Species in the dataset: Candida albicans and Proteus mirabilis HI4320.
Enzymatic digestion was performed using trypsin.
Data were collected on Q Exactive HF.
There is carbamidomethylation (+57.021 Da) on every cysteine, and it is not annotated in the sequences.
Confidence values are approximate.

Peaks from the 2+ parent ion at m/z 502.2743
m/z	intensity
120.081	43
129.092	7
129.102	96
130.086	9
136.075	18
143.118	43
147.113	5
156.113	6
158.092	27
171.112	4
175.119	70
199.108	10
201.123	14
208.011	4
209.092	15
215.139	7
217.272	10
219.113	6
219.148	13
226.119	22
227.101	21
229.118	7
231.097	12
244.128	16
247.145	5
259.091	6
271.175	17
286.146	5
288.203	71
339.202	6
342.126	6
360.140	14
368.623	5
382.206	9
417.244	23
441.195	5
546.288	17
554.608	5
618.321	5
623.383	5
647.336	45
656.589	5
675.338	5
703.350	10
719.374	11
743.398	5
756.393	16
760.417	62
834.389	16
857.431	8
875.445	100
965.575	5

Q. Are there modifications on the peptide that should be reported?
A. No modifications to list.

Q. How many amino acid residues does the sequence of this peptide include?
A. A total of 8 residues.

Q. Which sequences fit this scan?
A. KDLTEELR (0.99)

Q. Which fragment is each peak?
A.
y1: 175.119
y2: 288.203
y3: 417.244
y4: 546.288
y5: 647.336
y6: 760.417
y7: 875.445
b2: 244.128
y1-NH3: 158.092
y2-NH3: 271.175
y6-NH3: 743.398
y7-H2O: 857.431
b2-H2O: 226.119
b2-NH3: 227.101
b3-H2O: 339.202
internal DL-CO: 201.123
internal LT: 215.139
internal DL: 229.118
internal TE: 231.097
internal EE: 259.091
internal TEE: 360.140

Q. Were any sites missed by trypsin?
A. 1, after K1.

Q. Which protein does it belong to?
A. DNA-directed RNA polymerase subunit beta (rpoB, B4EYU9, Proteus mirabilis), residues 958 to 965.

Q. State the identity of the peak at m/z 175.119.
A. The signal at m/z 175.119 corresponds to y1, namely the last residue (R), charge 1+.